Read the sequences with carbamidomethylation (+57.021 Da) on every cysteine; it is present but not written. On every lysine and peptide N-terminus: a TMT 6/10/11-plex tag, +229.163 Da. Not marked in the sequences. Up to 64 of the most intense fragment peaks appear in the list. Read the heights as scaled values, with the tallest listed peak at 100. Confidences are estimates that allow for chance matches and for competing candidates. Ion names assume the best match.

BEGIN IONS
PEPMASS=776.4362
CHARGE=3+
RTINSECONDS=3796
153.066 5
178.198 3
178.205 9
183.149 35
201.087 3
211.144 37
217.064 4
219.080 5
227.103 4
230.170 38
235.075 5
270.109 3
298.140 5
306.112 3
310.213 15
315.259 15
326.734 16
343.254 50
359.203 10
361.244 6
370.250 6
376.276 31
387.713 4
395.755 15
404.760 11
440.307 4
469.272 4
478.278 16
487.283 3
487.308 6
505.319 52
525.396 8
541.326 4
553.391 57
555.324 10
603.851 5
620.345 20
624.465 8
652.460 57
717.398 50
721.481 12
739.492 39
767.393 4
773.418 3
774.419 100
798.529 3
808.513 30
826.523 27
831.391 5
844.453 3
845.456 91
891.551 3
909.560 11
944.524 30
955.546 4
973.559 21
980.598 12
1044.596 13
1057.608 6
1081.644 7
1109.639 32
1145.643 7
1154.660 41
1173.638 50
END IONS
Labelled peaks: 376.28 = y1+ +K, 505.32 = y2+ +E, 620.35 = y3+ +D, 717.40 = y4+ +P, 359.20 = y4++, 774.42 = y5+ +G, 387.71 = y5++, 845.46 = y6+ +A, 944.52 = y7+ +V, 1057.61 = y8+ +L, 1154.66 = y9+ +P, 343.25 = b1+ +I, 440.31 = b2+ +P, 553.39 = b3+ +I, 652.46 = b4+ +V, 739.49 = b5+ +S, 826.52 = b6+ +S, 973.56 = b7+ +M(+15.99), 1044.60 = b8+ +A, 1173.64 = b9+ +E, 487.31 = y2-H2O+, 721.48 = b5-H2O+, 808.51 = b6-H2O+, 909.56 = b7-CH4SO+, 955.55 = b7-H2O+, 980.60 = b8-CH4SO+, 1109.64 = b9-CH4SO+, 315.26 = a1+, 525.40 = a3+, 624.47 = a4+, 798.53 = a6+, 1145.64 = a9+, 183.15 = int. PI-CO, 201.09 = int. AE, 211.14 = int. PI, 217.06 = int. SM(+15.99)-H2O, 219.08 = int. M(+15.99)A, 227.10 = int. EP, 235.08 = int. SM(+15.99), 270.11 = int. GPD, 298.14 = int. AEP, 306.11 = int. SM(+15.99)A, 310.21 = int. PIV, 230.17 = intact tag
Best hit: IPIVSSM(+15.99)AEPLVAGPDEK
How sure: 0.99
Mods: oxidation on M7
Formula: C98[13C]8H177N21[15N]2O32S
Calculated monoisotopic mass: 2326.2860 Da
Error: +0.3 ppm
Bond coverage: 17 of 17
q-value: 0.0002
Precursor neutral mass: 2326.287 Da
Stretches of unproven order: none

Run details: Sample from Mus musculus. Recorded for this sample: run type: fraction series; material: liver; genotype: Hlcs floxed; time: 24 h fasted; tmt mix: eGFP-injected control and iCre-injected Hlcs liver knockout; fraction: 7. The proteins were cleaved with trypsin. Acquisition: HCD on Orbitrap Fusion Lumos.